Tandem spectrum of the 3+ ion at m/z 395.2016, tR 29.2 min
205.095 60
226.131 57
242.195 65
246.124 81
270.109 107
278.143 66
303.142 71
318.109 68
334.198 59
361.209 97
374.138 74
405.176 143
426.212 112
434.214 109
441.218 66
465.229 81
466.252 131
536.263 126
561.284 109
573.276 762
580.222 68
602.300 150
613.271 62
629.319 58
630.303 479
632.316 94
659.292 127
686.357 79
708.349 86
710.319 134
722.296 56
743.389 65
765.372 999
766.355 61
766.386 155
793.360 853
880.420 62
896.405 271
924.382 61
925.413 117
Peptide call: LGFRPDGYMK
Chance of being right: 90%
Modified residues: none
Chemical formula: C54H82N14O14S
Mass error: -2.2 ppm
Intensity explained: 6%
Taxon: Caulobacter vibrioides
Annotation: 441.218 -> y3, 613.271 -> y5, 686.357 -> b6, 710.319 -> y6, 743.389 -> b7

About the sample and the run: Sample source (organism): Caulobacter vibrioides NA1000. Experimental condition: strain: NA1000; material: whole cells. Digest: trypsin. Recorded on timsTOF Pro.